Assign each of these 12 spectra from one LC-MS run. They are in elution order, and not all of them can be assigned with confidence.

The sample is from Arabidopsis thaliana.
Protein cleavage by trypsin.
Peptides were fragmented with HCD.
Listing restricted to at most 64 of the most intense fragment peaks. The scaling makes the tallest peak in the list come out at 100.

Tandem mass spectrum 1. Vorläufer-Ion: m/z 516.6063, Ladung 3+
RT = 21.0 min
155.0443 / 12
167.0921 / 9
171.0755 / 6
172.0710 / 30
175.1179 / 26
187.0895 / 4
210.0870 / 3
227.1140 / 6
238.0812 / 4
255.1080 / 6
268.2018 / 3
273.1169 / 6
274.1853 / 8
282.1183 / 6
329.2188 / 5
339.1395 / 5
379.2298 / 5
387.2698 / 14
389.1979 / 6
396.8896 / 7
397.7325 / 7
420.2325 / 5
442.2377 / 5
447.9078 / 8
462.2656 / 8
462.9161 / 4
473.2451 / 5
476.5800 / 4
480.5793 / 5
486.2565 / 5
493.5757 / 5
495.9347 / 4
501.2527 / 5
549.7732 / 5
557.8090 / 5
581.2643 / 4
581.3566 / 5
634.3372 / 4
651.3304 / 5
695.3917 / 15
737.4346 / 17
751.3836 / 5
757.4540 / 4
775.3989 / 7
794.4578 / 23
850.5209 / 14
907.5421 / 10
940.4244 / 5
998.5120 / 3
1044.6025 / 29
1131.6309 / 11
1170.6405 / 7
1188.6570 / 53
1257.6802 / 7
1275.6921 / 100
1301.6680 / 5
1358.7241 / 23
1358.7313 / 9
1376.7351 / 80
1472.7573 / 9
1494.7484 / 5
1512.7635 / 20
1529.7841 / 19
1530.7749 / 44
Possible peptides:
- GNTSGSHIVNH(cam)LVR (confidence 75%)
Peak assignments: 175.1179 y1; 274.1853 y2; 387.2698 y3; 695.3917 y5; 794.4578 y6; 397.7325 y6 2+; 907.5421 y7; 1044.6025 y8; 1131.6309 y9; 1188.6570 y10; 1275.6921 y11; 1376.7351 y12; 172.0710 b2; 273.1169 b3; 581.2643 b11 2+; 557.8090 y9-NH3 2+; 1170.6405 y10-H2O; 1257.6802 y11-H2O; 1358.7313 y12-H2O; 1472.7573 y13-H2O; 155.0443 b2-NH3; 255.1080 b3-H2O; 282.1183 int(GSH)

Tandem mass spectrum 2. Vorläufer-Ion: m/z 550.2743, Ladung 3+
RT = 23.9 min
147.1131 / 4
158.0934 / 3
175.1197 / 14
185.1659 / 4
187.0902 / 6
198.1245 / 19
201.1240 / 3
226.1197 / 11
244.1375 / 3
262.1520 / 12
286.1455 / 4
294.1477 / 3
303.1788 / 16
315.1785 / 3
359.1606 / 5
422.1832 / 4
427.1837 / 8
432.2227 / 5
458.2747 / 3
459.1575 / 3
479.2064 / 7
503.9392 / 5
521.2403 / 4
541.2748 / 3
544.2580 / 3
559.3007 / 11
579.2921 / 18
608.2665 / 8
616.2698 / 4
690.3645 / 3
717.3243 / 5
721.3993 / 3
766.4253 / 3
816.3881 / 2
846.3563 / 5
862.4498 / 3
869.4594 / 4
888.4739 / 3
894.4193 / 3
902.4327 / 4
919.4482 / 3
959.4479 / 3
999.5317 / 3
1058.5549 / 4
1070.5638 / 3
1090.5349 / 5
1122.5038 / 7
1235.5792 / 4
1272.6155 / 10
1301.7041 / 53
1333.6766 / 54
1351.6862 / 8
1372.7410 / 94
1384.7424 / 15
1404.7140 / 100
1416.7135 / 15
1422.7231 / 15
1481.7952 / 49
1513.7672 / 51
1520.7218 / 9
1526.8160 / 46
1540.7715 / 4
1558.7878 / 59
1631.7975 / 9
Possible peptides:
- KGEVLYLETH(cam)SC(cam)R (confidence 40%)
Peak assignments: 175.1197 y1; 422.1832 y3; 616.2698 y4; 359.1606 y5 2+; 846.3563 y6; 959.4479 y7; 1122.5038 y8; 1235.5792 y9; 1520.7218 y12; 158.0934 y1-NH3

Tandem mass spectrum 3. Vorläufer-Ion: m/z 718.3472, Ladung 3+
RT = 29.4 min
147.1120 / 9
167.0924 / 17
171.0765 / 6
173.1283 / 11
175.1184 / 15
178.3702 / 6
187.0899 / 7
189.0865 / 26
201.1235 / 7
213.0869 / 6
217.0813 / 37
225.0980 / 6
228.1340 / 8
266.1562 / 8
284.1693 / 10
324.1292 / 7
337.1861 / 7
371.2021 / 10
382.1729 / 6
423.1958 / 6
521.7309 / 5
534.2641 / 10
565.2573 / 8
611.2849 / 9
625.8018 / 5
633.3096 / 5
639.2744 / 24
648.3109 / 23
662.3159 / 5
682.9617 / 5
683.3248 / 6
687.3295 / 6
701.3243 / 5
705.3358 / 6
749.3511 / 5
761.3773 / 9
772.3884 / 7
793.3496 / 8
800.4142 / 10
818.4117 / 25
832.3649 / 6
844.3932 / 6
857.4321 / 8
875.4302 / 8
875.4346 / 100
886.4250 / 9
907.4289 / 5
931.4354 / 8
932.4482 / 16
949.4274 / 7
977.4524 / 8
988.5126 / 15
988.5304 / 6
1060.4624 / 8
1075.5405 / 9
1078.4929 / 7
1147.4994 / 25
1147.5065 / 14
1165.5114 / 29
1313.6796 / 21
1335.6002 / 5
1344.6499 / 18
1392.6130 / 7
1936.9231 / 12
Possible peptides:
- SEVEH(cam)PGPSTSIGGINYSHK (confidence 60%)
- SEVE(cam)HPGPSTSIGGINYSHK (confidence 15%)
Peak assignments (best match): 147.1120 y1; 284.1693 y2; 371.2021 y3; 534.2641 y4; 648.3109 y5; 818.4117 y7; 875.4346 y8; 988.5126 y9; 1075.5405 y10; 1936.9231 y18; 217.0813 b2; 639.2744 b5; 793.3496 b7; 1078.4929 b10; 1165.5114 b11; 1335.6002 b13; 1392.6130 b14; 800.4142 y7-H2O; 857.4321 y8-H2O; 1060.4624 b10-H2O; 1147.4994 b11-H2O; 189.0865 a2; 173.1283 int(SI-CO); 201.1235 int(SI); 225.0980 int(SH); 228.1340 int(IN); 324.1292 int(EH(cam)); 423.1958 int(VEH(cam))

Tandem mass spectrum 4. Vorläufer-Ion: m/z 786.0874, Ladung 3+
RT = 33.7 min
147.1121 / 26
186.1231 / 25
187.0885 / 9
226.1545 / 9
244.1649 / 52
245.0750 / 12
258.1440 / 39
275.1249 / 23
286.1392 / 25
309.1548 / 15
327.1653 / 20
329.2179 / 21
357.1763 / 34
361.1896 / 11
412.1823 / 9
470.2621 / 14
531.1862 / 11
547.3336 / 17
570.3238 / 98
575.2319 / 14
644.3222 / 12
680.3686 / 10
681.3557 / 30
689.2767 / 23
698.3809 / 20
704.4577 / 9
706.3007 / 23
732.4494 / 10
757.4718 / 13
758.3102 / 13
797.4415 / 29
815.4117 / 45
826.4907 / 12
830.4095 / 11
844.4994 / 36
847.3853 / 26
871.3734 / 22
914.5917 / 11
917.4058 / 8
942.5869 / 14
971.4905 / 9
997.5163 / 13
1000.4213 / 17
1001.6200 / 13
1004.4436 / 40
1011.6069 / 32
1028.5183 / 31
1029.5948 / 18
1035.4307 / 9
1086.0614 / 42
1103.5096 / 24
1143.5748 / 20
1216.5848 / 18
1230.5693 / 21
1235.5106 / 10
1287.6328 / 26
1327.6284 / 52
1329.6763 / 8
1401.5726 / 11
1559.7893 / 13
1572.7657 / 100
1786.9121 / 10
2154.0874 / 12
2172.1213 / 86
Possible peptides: no peptide assigned

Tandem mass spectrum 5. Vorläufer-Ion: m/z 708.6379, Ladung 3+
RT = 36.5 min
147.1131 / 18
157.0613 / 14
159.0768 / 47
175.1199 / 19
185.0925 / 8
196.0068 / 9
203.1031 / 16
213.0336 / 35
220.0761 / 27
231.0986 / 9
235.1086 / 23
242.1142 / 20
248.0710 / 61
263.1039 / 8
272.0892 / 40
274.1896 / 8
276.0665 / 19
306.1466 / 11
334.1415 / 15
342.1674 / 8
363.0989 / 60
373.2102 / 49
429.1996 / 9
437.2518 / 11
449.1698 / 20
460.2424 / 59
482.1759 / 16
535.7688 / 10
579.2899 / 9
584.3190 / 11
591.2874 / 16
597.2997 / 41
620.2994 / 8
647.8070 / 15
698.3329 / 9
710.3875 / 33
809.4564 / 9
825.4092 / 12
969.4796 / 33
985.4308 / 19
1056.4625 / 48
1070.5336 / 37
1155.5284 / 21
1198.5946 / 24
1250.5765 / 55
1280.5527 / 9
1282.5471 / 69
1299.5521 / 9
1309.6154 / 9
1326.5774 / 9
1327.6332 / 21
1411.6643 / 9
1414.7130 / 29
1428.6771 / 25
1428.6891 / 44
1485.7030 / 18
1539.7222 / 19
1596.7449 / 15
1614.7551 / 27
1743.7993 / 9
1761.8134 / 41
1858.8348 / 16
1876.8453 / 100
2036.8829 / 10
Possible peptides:
- SC(cam)DFE(cam)TEQTC(cam)VLHSPEK (confidence 65%)
- SC(cam)DFETE(cam)QTC(cam)VLHSPEK (confidence 5%)
Peak assignments (best match): 147.1131 y1; 373.2102 y3; 460.2424 y4; 597.2997 y5; 710.3875 y6; 809.4564 y7; 969.4796 y8; 1070.5336 y9; 535.7688 y9 2+; 1198.5946 y10; 1327.6332 y11; 1428.6771 y12; 1614.7551 y13; 1761.8134 y14; 1876.8453 y15; 2036.8829 y16; 248.0710 b2; 363.0989 b3; 579.2899 y5-H2O; 591.2874 y10-NH3 2+; 1309.6154 y11-H2O; 1411.6643 y12-NH3; 1596.7449 y13-H2O; 1743.7993 y14-H2O; 1858.8348 y15-H2O; 220.0761 a2; 185.0925 int(SP); 203.1031 int(TE-CO); 231.0986 int(TE); 235.1086 int(DF-CO); 263.1039 int(DF); 276.0665 int(C(cam)D); 306.1466 int(FE(cam)-CO); 334.1415 int(FE(cam)); 437.2518 int(VLHS); 449.1698 int(DFE(cam))

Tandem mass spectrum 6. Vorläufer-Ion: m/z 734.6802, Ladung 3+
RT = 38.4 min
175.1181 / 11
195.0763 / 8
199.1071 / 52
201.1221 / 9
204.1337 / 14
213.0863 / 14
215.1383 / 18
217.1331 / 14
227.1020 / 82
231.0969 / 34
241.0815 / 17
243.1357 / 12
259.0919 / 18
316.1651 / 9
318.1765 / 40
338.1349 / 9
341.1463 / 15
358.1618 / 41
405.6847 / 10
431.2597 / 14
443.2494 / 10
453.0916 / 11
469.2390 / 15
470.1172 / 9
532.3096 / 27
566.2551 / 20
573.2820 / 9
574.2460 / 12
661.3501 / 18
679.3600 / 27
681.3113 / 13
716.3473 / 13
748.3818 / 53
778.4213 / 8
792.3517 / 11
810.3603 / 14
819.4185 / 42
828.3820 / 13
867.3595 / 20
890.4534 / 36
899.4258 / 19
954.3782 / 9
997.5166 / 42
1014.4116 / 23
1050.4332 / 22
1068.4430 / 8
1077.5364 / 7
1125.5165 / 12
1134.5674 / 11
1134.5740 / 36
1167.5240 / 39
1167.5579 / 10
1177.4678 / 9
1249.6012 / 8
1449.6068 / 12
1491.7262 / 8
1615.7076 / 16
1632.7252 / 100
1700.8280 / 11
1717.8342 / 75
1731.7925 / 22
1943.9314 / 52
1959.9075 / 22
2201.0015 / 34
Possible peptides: not identified

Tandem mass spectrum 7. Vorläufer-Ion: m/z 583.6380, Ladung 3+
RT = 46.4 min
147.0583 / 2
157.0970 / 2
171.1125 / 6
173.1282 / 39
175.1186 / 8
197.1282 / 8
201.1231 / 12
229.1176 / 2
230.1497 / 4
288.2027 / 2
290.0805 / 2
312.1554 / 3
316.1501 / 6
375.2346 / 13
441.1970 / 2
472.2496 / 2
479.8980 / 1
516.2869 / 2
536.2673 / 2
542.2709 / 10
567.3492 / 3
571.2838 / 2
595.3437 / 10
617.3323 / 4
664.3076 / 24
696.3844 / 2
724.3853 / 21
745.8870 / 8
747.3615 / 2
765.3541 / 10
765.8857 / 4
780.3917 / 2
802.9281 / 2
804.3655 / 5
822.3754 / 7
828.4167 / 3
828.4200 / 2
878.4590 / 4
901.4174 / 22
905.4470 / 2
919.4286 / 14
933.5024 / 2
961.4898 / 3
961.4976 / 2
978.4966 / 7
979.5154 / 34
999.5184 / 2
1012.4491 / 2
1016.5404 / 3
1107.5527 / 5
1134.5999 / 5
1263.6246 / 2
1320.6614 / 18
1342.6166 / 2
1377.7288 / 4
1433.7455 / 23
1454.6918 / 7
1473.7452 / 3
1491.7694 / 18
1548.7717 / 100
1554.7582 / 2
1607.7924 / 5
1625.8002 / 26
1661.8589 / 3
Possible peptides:
- SLDIE(cam)RPTYTNLNR (confidence 70%)
Peak assignments: 175.1186 y1; 516.2869 y4; 617.3323 y5; 780.3917 y6; 978.4966 y8; 1134.5999 y9; 1320.6614 y10; 1433.7455 y11; 1548.7717 y12; 1661.8589 y13; 201.1231 b2; 316.1501 b3; 765.8857 y12-H2O 2+; 173.1282 a2; 229.1176 int(LD); 571.2838 int(DIE(cam)R)

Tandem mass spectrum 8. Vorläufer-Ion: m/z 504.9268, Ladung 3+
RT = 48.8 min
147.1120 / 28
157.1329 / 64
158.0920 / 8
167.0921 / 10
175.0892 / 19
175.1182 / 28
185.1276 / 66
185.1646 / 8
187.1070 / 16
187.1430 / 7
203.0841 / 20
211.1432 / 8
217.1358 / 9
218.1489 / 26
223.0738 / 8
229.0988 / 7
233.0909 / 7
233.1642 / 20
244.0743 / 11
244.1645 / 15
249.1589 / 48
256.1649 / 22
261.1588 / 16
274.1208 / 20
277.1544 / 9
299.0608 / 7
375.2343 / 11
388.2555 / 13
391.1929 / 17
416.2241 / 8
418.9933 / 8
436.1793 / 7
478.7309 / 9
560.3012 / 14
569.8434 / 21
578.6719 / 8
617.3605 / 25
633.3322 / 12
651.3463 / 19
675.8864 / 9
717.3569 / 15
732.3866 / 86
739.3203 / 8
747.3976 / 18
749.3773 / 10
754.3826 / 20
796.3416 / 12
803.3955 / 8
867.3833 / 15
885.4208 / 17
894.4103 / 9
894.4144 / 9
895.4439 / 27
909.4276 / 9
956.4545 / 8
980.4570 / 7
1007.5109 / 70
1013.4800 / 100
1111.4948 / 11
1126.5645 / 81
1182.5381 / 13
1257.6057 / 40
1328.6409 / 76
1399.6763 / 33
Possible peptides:
- LAAMLGAMH(cam)GDGIAK (confidence 70%)
Peak assignments: 147.1120 y1; 218.1489 y2; 388.2555 y4; 560.3012 y6; 754.3826 y7; 885.4208 y8; 956.4545 y9; 478.7309 y9 2+; 1013.4800 y10; 1126.5645 y11; 1257.6057 y12; 1328.6409 y13; 1399.6763 y14; 185.1276 b2; 256.1649 b3; 1182.5381 b12; 157.1329 a2; 175.0892 int(AM-CO); 203.0841 int(AM); 274.1208 int(AAM)

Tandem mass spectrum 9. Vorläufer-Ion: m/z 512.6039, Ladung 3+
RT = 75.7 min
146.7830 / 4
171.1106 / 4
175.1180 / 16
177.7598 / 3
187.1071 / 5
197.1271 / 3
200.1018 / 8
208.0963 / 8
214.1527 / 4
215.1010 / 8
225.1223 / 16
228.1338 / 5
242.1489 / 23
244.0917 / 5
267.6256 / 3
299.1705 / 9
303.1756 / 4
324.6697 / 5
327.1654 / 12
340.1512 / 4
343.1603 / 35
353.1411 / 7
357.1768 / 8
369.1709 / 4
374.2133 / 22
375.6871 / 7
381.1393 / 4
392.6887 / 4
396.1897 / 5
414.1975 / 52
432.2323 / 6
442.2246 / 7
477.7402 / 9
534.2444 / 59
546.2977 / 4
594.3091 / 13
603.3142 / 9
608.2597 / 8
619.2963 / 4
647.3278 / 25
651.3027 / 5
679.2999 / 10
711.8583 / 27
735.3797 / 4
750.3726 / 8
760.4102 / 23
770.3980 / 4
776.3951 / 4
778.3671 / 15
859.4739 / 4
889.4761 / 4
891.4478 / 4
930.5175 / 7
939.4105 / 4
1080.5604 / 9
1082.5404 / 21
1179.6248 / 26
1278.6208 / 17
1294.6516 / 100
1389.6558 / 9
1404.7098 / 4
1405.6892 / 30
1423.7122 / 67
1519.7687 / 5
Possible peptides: unknown

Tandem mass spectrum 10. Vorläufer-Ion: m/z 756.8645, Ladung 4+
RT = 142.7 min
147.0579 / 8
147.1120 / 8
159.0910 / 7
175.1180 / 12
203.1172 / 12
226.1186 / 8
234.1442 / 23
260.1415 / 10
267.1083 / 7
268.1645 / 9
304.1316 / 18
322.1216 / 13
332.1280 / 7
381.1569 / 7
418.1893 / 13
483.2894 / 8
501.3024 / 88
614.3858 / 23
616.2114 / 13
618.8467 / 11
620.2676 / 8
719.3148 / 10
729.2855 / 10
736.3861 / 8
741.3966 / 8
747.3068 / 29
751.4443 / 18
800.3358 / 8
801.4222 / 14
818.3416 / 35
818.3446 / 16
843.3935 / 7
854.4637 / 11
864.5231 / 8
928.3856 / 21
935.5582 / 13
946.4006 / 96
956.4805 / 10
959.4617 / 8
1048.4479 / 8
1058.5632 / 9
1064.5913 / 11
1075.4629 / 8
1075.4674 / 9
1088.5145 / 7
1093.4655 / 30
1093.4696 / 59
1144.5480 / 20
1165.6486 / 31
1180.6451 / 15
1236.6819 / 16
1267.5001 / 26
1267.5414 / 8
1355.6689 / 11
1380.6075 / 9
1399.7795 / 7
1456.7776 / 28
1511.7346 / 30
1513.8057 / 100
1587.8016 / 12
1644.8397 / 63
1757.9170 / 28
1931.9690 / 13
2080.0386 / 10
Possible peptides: not identified

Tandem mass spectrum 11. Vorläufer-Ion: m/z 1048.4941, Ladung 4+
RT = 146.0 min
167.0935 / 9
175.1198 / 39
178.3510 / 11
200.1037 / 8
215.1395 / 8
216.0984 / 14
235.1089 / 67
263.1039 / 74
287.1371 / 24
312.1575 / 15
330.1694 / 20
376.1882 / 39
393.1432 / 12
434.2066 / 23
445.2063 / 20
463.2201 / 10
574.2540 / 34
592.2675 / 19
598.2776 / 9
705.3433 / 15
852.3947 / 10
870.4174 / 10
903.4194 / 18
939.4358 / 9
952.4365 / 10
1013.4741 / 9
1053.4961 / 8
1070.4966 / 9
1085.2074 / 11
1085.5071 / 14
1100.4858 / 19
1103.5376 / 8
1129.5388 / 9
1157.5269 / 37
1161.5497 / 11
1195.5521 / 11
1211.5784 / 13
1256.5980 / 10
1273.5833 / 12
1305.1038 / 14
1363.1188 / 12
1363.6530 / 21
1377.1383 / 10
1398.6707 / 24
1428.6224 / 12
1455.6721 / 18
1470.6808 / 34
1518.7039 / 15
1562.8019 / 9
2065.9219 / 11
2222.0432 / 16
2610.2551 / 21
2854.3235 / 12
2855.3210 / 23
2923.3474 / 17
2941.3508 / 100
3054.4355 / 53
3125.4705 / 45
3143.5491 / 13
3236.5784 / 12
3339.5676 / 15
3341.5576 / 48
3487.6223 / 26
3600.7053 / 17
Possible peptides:
- DFLSEIFSQAISEDTSTVRPYPHDGAAVSMNVQNH(cam)DR (confidence 30%)
- DFLSEIFSQAISEDTSTVRPYPHDGAAVSMNVQNHD(cam)R (confidence 5%)
Peak assignments (best match): 175.1198 y1; 598.2776 y4; 1070.4966 y8; 1157.5269 y9; 1256.5980 y10; 1398.6707 y12; 1455.6721 y13; 1305.1038 y23 2+; 870.4174 y23 3+; 1470.6808 y26 2+; 3339.5676 y30; 263.1039 b2; 376.1882 b3; 463.2201 b4; 592.2675 b5; 705.3433 b6; 939.4358 b8; 2923.3474 y26-NH3; 1518.7039 y27-NH3 2+; 445.2063 b4-H2O; 574.2540 b5-H2O; 1103.5376 b20-H2O 2+; 235.1089 a2; 200.1037 int(QA); 216.0984 int(SQ); 287.1371 int(SQA); 312.1575 int(LSE-H2O); 330.1694 int(LSE); 434.2066 int(FSQA)

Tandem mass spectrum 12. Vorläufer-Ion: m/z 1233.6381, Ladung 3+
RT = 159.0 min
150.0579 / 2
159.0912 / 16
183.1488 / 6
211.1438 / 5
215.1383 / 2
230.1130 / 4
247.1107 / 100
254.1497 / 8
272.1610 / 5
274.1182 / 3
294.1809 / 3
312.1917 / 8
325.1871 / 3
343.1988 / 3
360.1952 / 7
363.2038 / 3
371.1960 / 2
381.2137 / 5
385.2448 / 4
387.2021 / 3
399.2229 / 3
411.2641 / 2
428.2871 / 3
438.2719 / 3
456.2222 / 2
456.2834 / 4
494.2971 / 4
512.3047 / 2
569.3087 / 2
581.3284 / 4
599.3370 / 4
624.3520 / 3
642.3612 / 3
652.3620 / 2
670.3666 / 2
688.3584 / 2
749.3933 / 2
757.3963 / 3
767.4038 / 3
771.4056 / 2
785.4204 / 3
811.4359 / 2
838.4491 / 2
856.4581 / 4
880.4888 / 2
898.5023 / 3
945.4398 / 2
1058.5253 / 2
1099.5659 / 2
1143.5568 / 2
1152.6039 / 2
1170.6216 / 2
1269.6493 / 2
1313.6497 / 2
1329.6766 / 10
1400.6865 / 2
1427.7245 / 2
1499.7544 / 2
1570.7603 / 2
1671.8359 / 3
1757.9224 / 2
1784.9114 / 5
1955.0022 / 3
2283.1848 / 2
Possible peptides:
- GTLLAWDVSTERPNMIGITQVGSQPITSISWLPM (confidence 90%)
Modifications: none; Backbone bonds with an ion: 15 of 33
Peak assignments: 150.0579 y1; 247.1107 y2; 360.1952 y3; 272.1610 b3; 385.2448 b4; 456.2834 b5; 642.3612 b6; 757.3963 b7; 856.4581 b8; 1329.6766 b12; 1671.8359 b15; 1784.9114 b16; 1955.0022 b18; 2283.1848 b21; 1170.6216 b22 2+; 254.1497 b3-H2O; 438.2719 b5-H2O; 624.3520 b6-H2O; 838.4491 b8-H2O; 1269.6493 b24-NH3 2+; 428.2871 a5; 183.1488 int(PI-CO); 211.1438 int(PI); 215.1383 int(TL); 230.1130 int(TQ); 274.1182 int(SW); 294.1809 int(PIT-H2O); 312.1917 int(PIT); 325.1871 int(ITQ-H2O); 343.1988 int(ITQ); 387.2021 int(TER); 399.2229 int(PITS); 599.3370 int(PITSIS); 159.0912 immonium W